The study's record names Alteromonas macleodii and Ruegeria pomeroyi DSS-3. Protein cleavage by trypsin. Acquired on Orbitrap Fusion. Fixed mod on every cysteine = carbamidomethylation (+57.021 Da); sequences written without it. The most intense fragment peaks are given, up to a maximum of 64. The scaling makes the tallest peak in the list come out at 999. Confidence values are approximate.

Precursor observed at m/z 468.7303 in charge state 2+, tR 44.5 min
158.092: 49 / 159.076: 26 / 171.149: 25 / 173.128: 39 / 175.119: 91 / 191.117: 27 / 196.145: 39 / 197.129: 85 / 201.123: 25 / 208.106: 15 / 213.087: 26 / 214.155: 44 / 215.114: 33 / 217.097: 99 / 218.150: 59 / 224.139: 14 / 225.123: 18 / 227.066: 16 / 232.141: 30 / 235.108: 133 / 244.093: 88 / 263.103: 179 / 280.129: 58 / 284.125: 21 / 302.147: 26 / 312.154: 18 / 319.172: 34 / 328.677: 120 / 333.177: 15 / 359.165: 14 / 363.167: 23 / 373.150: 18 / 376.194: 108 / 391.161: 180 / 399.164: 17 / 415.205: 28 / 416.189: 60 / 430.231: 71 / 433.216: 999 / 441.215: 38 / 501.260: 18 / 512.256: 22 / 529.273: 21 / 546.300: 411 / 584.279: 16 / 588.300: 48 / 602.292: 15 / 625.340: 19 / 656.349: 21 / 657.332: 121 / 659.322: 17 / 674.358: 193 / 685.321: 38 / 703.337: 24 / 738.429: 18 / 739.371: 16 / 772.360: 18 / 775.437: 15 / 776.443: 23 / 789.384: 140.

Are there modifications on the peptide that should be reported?
No, there is none to report.

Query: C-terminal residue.
It is arginine (R).

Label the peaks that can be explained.
158.092 [y1-17], 175.119 [y1], 208.106 [y5-18^2+], 215.114 [y2-17], 232.141 [y2], 235.108 [a2], 244.093 [internal DQ], 263.103 [b2], 302.147 [y3-17], 319.172 [y3], 328.677 [y7-18^2+], 359.165 [y4-17], 363.167 [a3], 373.150 [b3-18], 376.194 [y4], 391.161 [b3], 415.205 [y5-18], 416.189 [y5-17], 433.216 [y5], 529.273 [y6-17], 546.300 [y6], 656.349 [y7-18], 657.332 [y7-17], 674.358 [y7], 772.360 [y8-17], 789.384 [y8]

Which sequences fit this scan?
FDQIGGSGR [near certain]
Further peaks fit a co-eluting peptide: DARGTTTLSAPDAK [z=3] - 218.150 [y2], 333.177 [y3], 430.231 [y4], 588.300 [y6], 602.292 [b6], 703.337 [b7]